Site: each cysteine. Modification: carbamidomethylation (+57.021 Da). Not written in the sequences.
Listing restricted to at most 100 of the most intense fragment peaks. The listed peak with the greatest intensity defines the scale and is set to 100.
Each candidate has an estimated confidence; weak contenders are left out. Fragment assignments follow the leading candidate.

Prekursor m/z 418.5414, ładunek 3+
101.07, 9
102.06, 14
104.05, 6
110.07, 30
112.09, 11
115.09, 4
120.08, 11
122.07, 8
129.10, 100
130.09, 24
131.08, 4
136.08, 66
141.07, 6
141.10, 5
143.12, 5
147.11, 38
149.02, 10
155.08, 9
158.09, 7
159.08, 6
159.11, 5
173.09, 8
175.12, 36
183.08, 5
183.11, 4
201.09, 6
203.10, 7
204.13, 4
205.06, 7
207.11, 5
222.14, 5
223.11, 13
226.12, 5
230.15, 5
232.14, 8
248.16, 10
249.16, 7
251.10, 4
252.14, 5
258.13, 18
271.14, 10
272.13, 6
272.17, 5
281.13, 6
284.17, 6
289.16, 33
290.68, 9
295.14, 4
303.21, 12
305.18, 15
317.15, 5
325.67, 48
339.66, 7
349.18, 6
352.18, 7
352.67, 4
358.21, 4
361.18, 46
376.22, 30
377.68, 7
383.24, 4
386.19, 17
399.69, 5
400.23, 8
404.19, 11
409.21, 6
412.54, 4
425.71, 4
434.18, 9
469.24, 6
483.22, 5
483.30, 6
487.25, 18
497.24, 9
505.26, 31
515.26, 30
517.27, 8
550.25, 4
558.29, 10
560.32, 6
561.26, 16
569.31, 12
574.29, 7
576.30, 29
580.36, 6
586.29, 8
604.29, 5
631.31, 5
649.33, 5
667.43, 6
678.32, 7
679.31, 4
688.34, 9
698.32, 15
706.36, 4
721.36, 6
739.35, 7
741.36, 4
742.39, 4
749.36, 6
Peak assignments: y1-H2O = 129.10, imm Y = 136.08, y1 = 147.11, y5 = 505.26, y4 = 376.22, b4 = 515.26, y6 = 576.30, y1-NH3 = 130.09, b4++ = 258.13, y5-H2O = 487.25, y3 = 305.18, imm E = 102.06, imm R-NH3 = 112.09, y6-H2O = 558.29, y2 = 248.16, b4-H2O = 497.24, b5++ = 339.66, y7 = 739.35, b5 = 678.32, b6 = 749.36, y7-H2O = 721.36, y2-H2O = 230.15, prec-H2O+++ = 412.54, y4-H2O = 358.21
Proposed sequence: RKDDYAEAGTK [99%]
Modified residues: none
Precursor error: -1.9 ppm
Matched intensity: 42%
Backbone bonds with an ion: 7 of 10
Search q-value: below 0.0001
Source protein: Leucine-rich repeat transmembrane protein FLRT3 (Flrt3, Q8BGT1)
Location: 571-581
Species: Mus musculus
Precursor neutral mass: 1252.602 Da

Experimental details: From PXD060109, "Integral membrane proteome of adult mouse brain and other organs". The biological material was derived from Mus musculus. The sample: genotype: wild type; material: lung; extract: integral membrane fraction (carbonate-extracted); time: adult. Protease: trypsin.